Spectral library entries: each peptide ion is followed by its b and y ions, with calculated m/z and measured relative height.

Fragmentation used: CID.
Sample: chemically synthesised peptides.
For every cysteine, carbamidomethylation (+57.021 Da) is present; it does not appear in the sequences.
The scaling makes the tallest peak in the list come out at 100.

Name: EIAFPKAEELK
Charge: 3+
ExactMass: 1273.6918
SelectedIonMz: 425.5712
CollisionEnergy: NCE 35
mz: [243.1339, 260.1969, 314.1711, 407.7371, 443.7371, 461.2395, 481.2713, 508.2584, 516.7899, 573.3319, 589.3192, 814.4669]
int: [18, 10, 4, 20, 10, 2, 5, 5, 100, 1, 2, 2]
assignment: ["b2", "y2", "b3", "y7(2+)", "b8(2+)", "b4", "y8(2+)", "b9(2+)", "y9(2+)", "y10(2+)", "y5", "y7"]

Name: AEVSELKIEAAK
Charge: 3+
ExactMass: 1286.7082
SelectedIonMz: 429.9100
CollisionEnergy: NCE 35
mz: [201.0870, 300.1554, 330.2080, 387.1874, 418.2296, 451.2713, 516.2300, 531.3137, 535.7900, 544.3215, 608.8428]
int: [50, 6, 4, 35, 17, 4, 2, 4, 6, 100, 25]
assignment: ["b2", "b3", "y6(2+)", "b4", "y4", "y8(2+)", "b5", "y5", "b10(2+)", "y10(2+)", "y11(2+)"]

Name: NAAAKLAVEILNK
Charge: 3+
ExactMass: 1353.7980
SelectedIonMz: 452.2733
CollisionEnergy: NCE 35
mz: [147.1128, 228.6319, 244.1656, 261.1557, 285.1739, 308.6869, 320.6925, 328.1616, 358.2211, 370.2267, 374.2398, 393.7396, 434.7480, 456.2565, 487.3239, 491.2900, 514.3292, 547.8320, 569.3406, 585.3663, 604.8535, 616.3665, 620.8848, 640.3777, 715.4349, 739.4461, 786.4720, 868.4887, 899.5560, 981.5728]
int: [3, 7, 9, 25, 10, 10, 43, 3, 47, 51, 52, 13, 37, 3, 60, 32, 1, 16, 26, 2, 5, 100, 28, 47, 46, 20, 9, 12, 2, 3]
assignment: ["y1", "b5(2+)", "y4(2+)", "y2", "b6(2+)", "y5(2+)", "b7(2+)", "b4", "y6(2+)", "b8(2+)", "y3", "y7(2+)", "b9(2+)", "b5", "y4", "b10(2+)", "y9(2+)", "b11(2+)", "b6", "y11(2+)", "b12(2+)", "y5", "y12(2+)", "b7", "y6", "b8", "y7", "b9", "y8", "b10"]

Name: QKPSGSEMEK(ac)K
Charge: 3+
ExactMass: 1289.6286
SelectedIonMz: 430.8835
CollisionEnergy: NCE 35
mz: [129.0840, 147.1128, 223.6341, 257.1608, 289.1544, 293.1532, 317.2183, 354.2136, 357.6745, 397.1917, 423.1947, 441.2456, 446.2609, 487.7160, 498.2671, 517.7448, 572.7688, 577.3014, 581.7922, 585.2991, 706.3440, 714.3417, 974.4247]
int: [4, 5, 2, 1, 39, 3, 32, 8, 31, 11, 12, 1, 65, 12, 2, 40, 11, 100, 8, 5, 12, 11, 1]
assignment: ["b2(2+)", "y1", "y3(2+)", "b2", "y4(2+)", "b6(2+)", "y2", "b3", "b7(2+)", "y6(2+)", "b8(2+)", "b4", "y3", "b9(2+)", "b5", "y9(2+)", "b10(2+)", "y4", "y10(2+)", "b6", "y5", "b7", "b9"]

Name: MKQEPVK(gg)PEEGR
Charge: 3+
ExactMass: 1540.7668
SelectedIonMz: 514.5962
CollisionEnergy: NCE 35
mz: [232.1404, 260.1427, 294.1428, 357.1862, 361.1830, 388.2013, 415.2118, 464.7460, 478.2551, 490.2256, 577.7936, 587.2784, 591.3028, 614.2966, 641.8229, 655.8241, 705.8704, 713.3651, 829.4163, 955.5030]
int: [4, 4, 25, 1, 5, 2, 37, 6, 72, 7, 1, 100, 1, 1, 6, 5, 13, 14, 5, 8]
assignment: ["y2", "b2", "y5(2+)", "b6(2+)", "y3", "b3", "y6(2+)", "y7(2+)", "b7(2+)", "y4", "y9(2+)", "y5", "b9(2+)", "b5", "y10(2+)", "b10(2+)", "y11(2+)", "b6", "y6", "b7"]

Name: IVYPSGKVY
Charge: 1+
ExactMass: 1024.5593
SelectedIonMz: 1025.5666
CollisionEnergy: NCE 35
mz: [409.2445, 466.2660, 553.2980, 617.3293, 650.3508, 745.4243, 813.4141, 844.4927, 912.4825]
int: [3, 4, 1, 5, 69, 19, 69, 100, 1]
assignment: ["y3", "y4", "y5", "b6", "y6", "b7", "y7", "b8", "y8"]

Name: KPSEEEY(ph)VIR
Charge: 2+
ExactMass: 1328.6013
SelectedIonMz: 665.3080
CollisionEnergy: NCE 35
mz: [226.1550, 288.2030, 313.1870, 387.2714, 442.2296, 552.7341, 571.2722, 601.2605, 630.3011, 700.3148, 759.3437, 888.3863, 943.3445, 1017.4289, 1042.4128, 1104.4609, 1155.4969, 1201.5137]
int: [34, 3, 1, 3, 5, 2, 4, 67, 12, 5, 11, 6, 2, 11, 4, 100, 9, 22]
assignment: ["b2", "y2", "b3", "y3", "b4", "y8(2+)", "b5", "y9(2+)", "y4", "b6", "y5", "y6", "b7", "y7", "b8", "y8", "b9", "y9"]

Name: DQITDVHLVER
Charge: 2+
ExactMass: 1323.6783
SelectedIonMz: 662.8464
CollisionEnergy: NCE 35
mz: [244.0928, 304.1616, 357.1768, 376.7243, 403.2299, 405.1931, 434.2378, 458.2245, 484.7616, 516.3140, 541.3036, 573.2515, 605.3329, 653.3729, 672.3199, 752.4413, 809.3788, 867.4683, 922.4629, 968.5160, 1021.5313, 1081.6000, 1150.5739]
int: [39, 10, 14, 4, 19, 1, 1, 7, 15, 23, 45, 7, 19, 93, 3, 36, 14, 41, 16, 100, 13, 32, 8]
assignment: ["b2", "y2", "b3", "y6(2+)", "y3", "b7(2+)", "y7(2+)", "b4", "y8(2+)", "y4", "y9(2+)", "b5", "y10(2+)", "y5", "b6", "y6", "b7", "y7", "b8", "y8", "b9", "y9", "b10"]

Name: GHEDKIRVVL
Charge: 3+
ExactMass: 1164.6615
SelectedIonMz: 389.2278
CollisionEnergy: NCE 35
mz: [132.1019, 195.0876, 231.1703, 284.1297, 300.2156, 324.1302, 330.2387, 340.6718, 364.2631, 418.7223, 421.7766, 439.1572, 468.2565, 486.3398, 517.7907, 554.8273, 567.2521, 599.4239]
int: [22, 34, 4, 2, 5, 19, 7, 7, 29, 9, 30, 17, 45, 58, 100, 2, 9, 12]
assignment: ["y1", "b2", "y2", "b5(2+)", "y5(2+)", "b3", "y3", "b6(2+)", "y6(2+)", "b7(2+)", "y7(2+)", "b4", "b8(2+)", "y4", "b9(2+)", "y9(2+)", "b5", "y5"]

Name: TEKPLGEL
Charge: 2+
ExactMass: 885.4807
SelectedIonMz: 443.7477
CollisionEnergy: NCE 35
mz: [132.1019, 228.6263, 231.0975, 261.1445, 285.1683, 313.6790, 318.1660, 359.1925, 378.2003, 393.2238, 431.2500, 456.2453, 528.3028, 569.3293, 626.3508, 656.3978, 755.3934, 785.4404]
int: [9, 6, 42, 2, 3, 5, 7, 12, 42, 1, 11, 2, 23, 15, 9, 100, 59, 3]
assignment: ["y1", "b4(2+)", "b2", "y2", "b5(2+)", "b6(2+)", "y3", "b3", "b7(2+)", "y7(2+)", "y4", "b4", "y5", "b5", "b6", "y6", "b7", "y7"]

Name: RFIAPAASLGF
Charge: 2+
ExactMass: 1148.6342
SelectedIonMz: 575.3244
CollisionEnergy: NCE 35
mz: [166.0863, 223.1077, 336.1918, 364.2161, 407.7321, 417.2609, 423.2238, 464.2742, 488.2980, 492.7849, 494.2609, 656.3879, 662.3508, 727.4250, 733.3879, 814.4570, 927.5411, 984.5625]
int: [2, 11, 6, 2, 6, 6, 9, 13, 18, 100, 4, 5, 16, 17, 5, 18, 20, 10]
assignment: ["y1", "y2", "y3", "b7(2+)", "b8(2+)", "b3", "y4", "b9(2+)", "b4", "b10(2+)", "y5", "b6", "y7", "b7", "y8", "b8", "b9", "b10"]